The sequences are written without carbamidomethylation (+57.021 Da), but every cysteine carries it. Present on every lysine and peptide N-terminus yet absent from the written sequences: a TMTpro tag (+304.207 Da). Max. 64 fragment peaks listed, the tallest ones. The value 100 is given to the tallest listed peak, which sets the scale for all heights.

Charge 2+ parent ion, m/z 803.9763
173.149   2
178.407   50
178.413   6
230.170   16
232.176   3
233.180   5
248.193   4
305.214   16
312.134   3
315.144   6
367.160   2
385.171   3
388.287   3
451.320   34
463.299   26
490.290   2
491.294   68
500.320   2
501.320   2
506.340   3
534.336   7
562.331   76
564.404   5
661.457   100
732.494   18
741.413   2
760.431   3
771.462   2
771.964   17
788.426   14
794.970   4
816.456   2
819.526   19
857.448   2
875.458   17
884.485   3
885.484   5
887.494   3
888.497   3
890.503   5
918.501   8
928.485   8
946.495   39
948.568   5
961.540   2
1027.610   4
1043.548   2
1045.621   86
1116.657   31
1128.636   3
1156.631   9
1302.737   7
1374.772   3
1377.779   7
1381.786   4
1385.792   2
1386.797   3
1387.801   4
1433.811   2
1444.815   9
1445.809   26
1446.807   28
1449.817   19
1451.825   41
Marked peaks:
mz,ion
305.214,tag ion
385.171,internal-APES
451.320,y1
463.299,a1
491.294,b1
534.336,a2
562.331,b2
564.404,y2
661.457,y3
732.494,y4
760.431,a4
788.426,b4
794.970,precursor-H2O++
819.526,y5
857.448,b5-H2O
875.458,b5
918.501,a6
928.485,b6-H2O
946.495,b6
948.568,y6
1027.610,y7-H2O
1043.548,b7
1045.621,y7
1116.657,y8
1128.636,a8
1156.631,b8
Candidate peptides:
1. WAPESAPLK, firm
Modified residues: only the fixed ones
Chemical formula: C63[13C]14H121N13[15N]4O19
Error: +0.3 ppm
Explained intensity: 66%
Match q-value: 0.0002
Precursor neutral mass: 1605.938 Da
Cleavage: one end was not made by the enzyme
Order taken from the database: none

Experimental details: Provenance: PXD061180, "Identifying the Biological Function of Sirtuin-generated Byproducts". Source organism: Homo sapiens. The sample: strain: HCT116; material: cell lysate; extract: soluble fraction after 48-58 °C heat gradient; multiplexed treatments: water control, O-acetyl-ADP-ribose, ADP-ribose, nicotinamide, NAD, AMP (1 mM each). The enzyme used for digestion was trypsin. The spectra come from Orbitrap Fusion Lumos, and fragmentation was by HCD.